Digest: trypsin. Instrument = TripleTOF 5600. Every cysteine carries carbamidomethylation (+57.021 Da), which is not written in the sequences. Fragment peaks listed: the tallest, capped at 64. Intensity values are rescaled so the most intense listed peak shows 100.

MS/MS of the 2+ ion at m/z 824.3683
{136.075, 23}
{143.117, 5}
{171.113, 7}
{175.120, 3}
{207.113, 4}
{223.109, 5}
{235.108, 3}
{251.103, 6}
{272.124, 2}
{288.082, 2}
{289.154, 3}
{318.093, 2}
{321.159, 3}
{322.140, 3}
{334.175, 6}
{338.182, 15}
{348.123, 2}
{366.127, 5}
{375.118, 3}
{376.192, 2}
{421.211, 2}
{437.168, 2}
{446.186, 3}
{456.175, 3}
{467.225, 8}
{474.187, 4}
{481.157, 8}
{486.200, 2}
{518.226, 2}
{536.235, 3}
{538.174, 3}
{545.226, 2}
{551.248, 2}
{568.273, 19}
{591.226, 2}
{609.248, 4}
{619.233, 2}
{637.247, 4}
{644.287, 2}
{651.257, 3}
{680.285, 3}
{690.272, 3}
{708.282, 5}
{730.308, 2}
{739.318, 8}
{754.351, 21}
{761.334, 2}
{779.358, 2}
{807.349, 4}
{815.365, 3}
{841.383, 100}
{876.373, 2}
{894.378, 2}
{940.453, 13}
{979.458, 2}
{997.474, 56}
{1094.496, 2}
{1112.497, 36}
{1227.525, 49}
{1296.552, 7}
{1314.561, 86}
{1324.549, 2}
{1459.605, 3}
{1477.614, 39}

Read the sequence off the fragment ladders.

The precursor ion at m/z 824.3683 carries charge 2+, so its neutral mass is 1646.722 Da.

y ladder, read from the C-terminal end, beginning with water plus a proton (19.018):
y1 175.120: +156.102 = R
y2 338.182: +163.062 = Y
y3 467.225: +129.043 = E
y4 568.273: +101.048 = T
y5 754.351: +186.078 = W
y6 841.383: +87.032 = S
y7 940.453: +99.070 = V
y8 997.474: +57.021 = G
y9 1112.497: +115.023 = D
y10 1227.525: +115.028 = D
y11 1314.561: +87.036 = S
y12 1477.614: +163.053 = Y
Remaining mass between the last y ion and MH+: 170.12 = a mass that would fit A + V, or G + L/I

b series | from N-terminus | start H+ (1.007):
b2 171.113: +170.106 = a mass that would fit A + V, or G + L/I
b3 334.175: +163.062 = Y
b4 421.211: +87.036 = S
b5 536.235: +115.024 = D
b6 651.257: +115.022 = D
b7 708.282: +57.025 = G
b8 807.349: +99.067 = V
b9 894.378: +87.029 = S

Combined: {170.106}YSDDGVSWTEYR. These steps give only the mass of each gap.

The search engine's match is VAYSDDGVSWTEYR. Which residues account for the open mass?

VA weighs 170.106, for the gap of 170.106.
The whole peptide comes to 1646.721 Da, against 1646.722 measured.

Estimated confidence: 99%
Peak labels:
| m/z | ion |
|---|---|
| 175.120 | y1 |
| 338.182 | y2 |
| 467.225 | y3 |
| 568.273 | y4 |
| 754.351 | y5 |
| 841.383 | y6 |
| 940.453 | y7 |
| 997.474 | y8 |
| 1112.497 | y9 |
| 1227.525 | y10 |
| 1314.561 | y11 |
| 1477.614 | y12 |
| 739.318 | y12 2+ |
| 171.113 | b2 |
| 334.175 | b3 |
| 421.211 | b4 |
| 536.235 | b5 |
| 651.257 | b6 |
| 708.282 | b7 |
| 807.349 | b8 |
| 894.378 | b9 |
| 321.159 | y2-NH3 |
| 551.248 | y4-NH3 |
| 979.458 | y8-H2O |
| 1094.496 | y9-H2O |
| 1296.552 | y11-H2O |
| 1459.605 | y12-H2O |
| 730.308 | y12-H2O 2+ |
| 518.226 | b5-H2O |
| 690.272 | b7-H2O |
| 876.373 | b9-H2O |
| 143.117 | a2 |
| 680.285 | a7 |
| 779.358 | a8 |
| 815.365 | parent-H2O 2+ |
| 207.113 | AY-CO internal |
| 223.109 | YS-CO internal |
| 235.108 | AY internal |
| 251.103 | YS internal |
| 272.124 | DGV internal |
| 288.082 | DDG internal |
| 318.093 | SDD internal |
| 322.140 | AYS internal |
| 366.127 | YSD internal |
| 437.168 | AYSD internal |
| 481.157 | YSDD internal |
| 136.075 | immonium Y |